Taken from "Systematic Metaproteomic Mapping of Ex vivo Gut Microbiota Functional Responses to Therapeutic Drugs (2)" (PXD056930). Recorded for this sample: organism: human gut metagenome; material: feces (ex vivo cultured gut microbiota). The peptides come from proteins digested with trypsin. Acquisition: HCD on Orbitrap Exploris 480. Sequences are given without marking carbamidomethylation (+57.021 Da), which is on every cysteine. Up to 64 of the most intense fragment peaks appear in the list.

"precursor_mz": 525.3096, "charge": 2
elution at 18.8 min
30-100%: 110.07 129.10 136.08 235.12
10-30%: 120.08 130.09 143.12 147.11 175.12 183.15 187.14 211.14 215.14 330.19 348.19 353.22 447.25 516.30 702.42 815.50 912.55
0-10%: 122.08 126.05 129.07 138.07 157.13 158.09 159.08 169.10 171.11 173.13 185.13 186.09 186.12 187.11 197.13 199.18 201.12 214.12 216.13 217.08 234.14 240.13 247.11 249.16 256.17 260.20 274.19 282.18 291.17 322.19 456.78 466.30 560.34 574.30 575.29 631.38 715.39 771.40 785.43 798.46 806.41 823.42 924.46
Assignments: y1 +K (147.11) | y2 +S (234.14) | y3 +G (291.17) | y4 +G (348.19) | y5 +V (447.25) | y6 +I (560.34) | y7 +A (631.38) | y9 +LA (815.50) | y10 +P (912.55) | y10++ (456.78) | b2 +HP (235.12) | y1-H2O (129.10) | y1-NH3 (130.09) | y2-H2O (216.13) | b3-H2O (330.19) | b9-H2O (798.46) | prec-H2O++ (516.30) | internal LA-CO (157.13) | internal PL-CO (183.15) | internal LA (185.13) | internal PL (211.14) | internal VGG (214.12) | internal LAA (256.17) | internal PLA (282.18) | internal PLAA (353.22) | internal PLAAI (466.30) | imm H (110.07)
Putative IDs: {"HPLAAIVGGSK": "99%"}
PTMs: none | Chemical formula: C47H80N14O13 | Precursor error: +1.6 ppm | Matched intensity: 61% | Bonds covered: 9 of 10 | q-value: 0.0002 | Neutral mass: 1048.605 Da